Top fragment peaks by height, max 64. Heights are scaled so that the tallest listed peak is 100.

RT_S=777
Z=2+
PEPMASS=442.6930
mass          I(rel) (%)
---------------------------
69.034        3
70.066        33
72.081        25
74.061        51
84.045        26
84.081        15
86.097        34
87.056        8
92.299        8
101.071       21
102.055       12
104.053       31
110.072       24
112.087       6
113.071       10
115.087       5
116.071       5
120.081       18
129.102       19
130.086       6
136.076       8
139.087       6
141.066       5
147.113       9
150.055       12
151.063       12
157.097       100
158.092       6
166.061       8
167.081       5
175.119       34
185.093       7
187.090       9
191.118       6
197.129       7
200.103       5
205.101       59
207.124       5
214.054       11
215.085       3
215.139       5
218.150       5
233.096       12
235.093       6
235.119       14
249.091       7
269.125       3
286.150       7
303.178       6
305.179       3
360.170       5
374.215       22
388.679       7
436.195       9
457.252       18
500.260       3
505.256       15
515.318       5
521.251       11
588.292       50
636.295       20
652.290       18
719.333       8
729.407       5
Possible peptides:
1. TMM[+15.9949]MAQR 0.75
2. TMMM[+15.9949]AQR 0.25
Neutral mass: 883.371 Da
Peak annotations for the leading candidate: 175.12 -> y1 | 303.18 -> y2 | 374.22 -> y3 | 505.26 -> y4 | 652.29 -> y5 | 233.10 -> b2 | 158.09 -> y1-NH3 | 286.15 -> y2-NH3 | 588.29 -> y5-CH4SO | 719.33 -> y6-CH4SO | 215.09 -> b2-H2O | 74.06 -> a1 | 205.10 -> a2 | 84.05 -> imm. Q-NH3 | 101.07 -> imm. Q | 104.05 -> imm. M | 112.09 -> imm. R-NH3

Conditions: Proteolysis: trypsin. Ion dissociation was performed by HCD.